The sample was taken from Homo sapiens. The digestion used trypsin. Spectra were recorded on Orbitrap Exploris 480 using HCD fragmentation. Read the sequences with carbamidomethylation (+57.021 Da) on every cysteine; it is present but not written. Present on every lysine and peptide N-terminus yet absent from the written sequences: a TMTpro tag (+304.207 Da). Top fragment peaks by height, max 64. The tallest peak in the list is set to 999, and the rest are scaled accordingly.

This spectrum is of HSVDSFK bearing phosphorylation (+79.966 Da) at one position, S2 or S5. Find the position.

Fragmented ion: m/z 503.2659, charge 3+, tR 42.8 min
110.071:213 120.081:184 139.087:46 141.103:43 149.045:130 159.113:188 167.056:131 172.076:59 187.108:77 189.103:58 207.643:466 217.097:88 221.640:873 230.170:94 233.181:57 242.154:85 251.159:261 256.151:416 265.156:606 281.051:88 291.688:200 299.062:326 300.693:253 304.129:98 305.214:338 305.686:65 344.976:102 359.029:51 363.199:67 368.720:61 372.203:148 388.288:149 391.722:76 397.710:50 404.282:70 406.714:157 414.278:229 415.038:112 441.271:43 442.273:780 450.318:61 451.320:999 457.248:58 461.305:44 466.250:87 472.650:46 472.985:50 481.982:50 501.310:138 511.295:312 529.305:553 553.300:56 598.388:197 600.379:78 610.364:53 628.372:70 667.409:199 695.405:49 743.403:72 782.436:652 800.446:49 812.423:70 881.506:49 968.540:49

Position of the modification: S5. Written out: HSVDS(ph)FK. Checked against b2++ at 265.156, b4++ at 372.203 and b2+ at 529.305: S5 fits, no fit for S2.

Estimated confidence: 99%
What each peak is:
  110.07 imm H
  120.08 imm F
  159.11 internal-SV-CO
  187.11 internal-SV
  221.64 b1++
  256.15 b2-H2O++
  265.16 b2++
  305.21 intact tag
  305.69 b3-H2O++
  363.20 b4-H2O++
  372.20 b4++
  391.72 y4-H3PO4++
  406.71 b5-H3PO4++
  414.28 a1+
  442.27 b1+
  451.32 y1+
  501.31 a2+
  511.30 b2-H2O+
  529.31 b2+
  598.39 y2+
  600.38 a3+
  610.36 b3-H2O+
  628.37 b3+
  667.41 y3-H3PO4+
  743.40 b4+
  782.44 y4-H3PO4+
  812.42 b5-H3PO4+
  881.51 y5-H3PO4+
  968.54 y6-H3PO4+